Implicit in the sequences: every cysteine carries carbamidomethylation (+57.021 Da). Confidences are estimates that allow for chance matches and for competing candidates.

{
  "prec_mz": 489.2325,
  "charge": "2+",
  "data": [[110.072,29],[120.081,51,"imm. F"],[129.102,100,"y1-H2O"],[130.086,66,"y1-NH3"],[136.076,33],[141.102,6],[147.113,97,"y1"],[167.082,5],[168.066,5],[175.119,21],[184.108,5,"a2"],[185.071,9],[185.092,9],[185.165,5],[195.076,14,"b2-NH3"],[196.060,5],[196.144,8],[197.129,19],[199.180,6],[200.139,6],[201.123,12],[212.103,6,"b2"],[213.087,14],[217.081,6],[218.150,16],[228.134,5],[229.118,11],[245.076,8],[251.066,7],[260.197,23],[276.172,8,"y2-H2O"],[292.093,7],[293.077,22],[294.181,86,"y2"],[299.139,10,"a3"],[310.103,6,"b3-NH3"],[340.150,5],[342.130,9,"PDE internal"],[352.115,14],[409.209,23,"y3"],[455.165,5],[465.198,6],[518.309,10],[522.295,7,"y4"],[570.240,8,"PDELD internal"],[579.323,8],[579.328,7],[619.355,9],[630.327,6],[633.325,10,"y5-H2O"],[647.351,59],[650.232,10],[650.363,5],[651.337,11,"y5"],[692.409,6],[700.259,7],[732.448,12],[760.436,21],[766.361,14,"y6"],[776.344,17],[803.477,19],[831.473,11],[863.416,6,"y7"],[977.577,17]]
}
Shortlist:
* NPDELDFK | 99%
Modifications: none; Elemental formula: C43H64N10O16; Theoretical neutral mass: 976.4502 Da; Error: +0.3 ppm; Share of listed intensity explained: 49%; Bond coverage: 7 of 7; Precursor neutral mass: 976.450 Da; Residues the ladder does not order: none

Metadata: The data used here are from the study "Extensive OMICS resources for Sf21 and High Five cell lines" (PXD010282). The study covers Spodoptera frugiperda and Trichoplusia ni. For digestion, trypsin was used. Fragments with a clear isotope pattern were recalculated as singly charged ions.